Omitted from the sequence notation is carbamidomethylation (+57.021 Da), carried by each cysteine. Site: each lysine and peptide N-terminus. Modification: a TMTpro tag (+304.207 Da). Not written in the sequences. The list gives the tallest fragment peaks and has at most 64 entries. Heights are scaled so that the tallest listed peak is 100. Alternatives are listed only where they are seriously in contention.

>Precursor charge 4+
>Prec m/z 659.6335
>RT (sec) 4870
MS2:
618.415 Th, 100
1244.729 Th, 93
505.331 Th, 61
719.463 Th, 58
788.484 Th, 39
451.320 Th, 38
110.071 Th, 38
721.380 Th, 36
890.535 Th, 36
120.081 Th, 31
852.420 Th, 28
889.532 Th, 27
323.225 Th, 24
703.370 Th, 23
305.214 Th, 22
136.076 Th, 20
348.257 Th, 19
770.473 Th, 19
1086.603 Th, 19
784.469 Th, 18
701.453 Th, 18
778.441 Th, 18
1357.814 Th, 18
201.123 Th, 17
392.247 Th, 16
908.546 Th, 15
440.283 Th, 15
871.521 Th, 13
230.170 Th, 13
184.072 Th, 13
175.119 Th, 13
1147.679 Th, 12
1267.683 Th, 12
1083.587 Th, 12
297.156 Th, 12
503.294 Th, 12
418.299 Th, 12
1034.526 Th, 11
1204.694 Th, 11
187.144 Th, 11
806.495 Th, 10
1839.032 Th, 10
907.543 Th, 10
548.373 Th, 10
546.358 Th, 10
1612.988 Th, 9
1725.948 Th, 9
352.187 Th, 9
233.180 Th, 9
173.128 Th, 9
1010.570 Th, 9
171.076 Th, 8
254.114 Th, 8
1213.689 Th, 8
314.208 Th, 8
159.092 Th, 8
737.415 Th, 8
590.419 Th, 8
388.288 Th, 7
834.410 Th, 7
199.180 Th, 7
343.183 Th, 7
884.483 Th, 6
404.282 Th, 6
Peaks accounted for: 175.119 is y1+ | 305.214 is intact tag | 314.208 is int(ISL) | 503.294 is y4+ | 703.370 is b5-H2O+ | 721.380 is b5+ | 834.410 is b6-H2O+ | 852.420 is b6+ | 1034.526 is b8-H2O+ | 1147.679 is y7+ | 1244.729 is y8+ | 1357.814 is y9+
Putative peptide: GNGTSMISLIIPPKDQISR
How sure: fairly confident, 90%
Formula: C103[13C]14H201N27[15N]4O34S | Monoisotopic mass: 2634.5024 Da | Backbone bonds with an ion: 7 of 18 | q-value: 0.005

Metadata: The sample was obtained from Rattus norvegicus. The sample: material: hippocampus; time: aged (70 weeks old at start); tmt mix: ethanol gavage and water gavage rats; fraction: 21. The proteins were cleaved with trypsin. Instrument of acquisition: Q Exactive HF.